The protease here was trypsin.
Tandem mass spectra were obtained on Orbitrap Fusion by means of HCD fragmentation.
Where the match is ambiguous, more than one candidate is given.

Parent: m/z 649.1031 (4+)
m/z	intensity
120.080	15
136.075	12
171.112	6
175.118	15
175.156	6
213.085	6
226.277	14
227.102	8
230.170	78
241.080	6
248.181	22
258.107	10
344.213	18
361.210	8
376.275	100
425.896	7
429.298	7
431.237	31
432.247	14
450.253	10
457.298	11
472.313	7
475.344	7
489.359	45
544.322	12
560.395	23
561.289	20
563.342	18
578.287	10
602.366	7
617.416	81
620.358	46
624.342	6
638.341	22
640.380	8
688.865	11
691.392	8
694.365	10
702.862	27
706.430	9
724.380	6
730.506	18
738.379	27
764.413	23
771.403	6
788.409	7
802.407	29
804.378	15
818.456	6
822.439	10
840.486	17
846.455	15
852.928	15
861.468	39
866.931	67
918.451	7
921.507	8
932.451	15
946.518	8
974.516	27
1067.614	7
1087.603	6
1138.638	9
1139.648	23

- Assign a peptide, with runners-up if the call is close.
  [TMT6plex]-MAEQDNK[TMT6plex]EAQEMIGALK[TMT6plex]
Estimated confidence: very high, 99%

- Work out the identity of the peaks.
  376.28 y1, 617.42 y4, 230.17 tag ion, 866.93 b11++, 489.36 y2, 802.41 b10++, 738.38 b9++, 702.86 b8++, 560.40 y3, 638.34 b7++, 561.29 b3, 730.51 y5, 932.45 b12++, 804.38 b5, 432.25 b2, 258.11 int. EQ, 361.21 b1, 171.11 int. IG

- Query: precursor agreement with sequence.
  Calculated m/z: 649.1038; error: -1.0 ppm.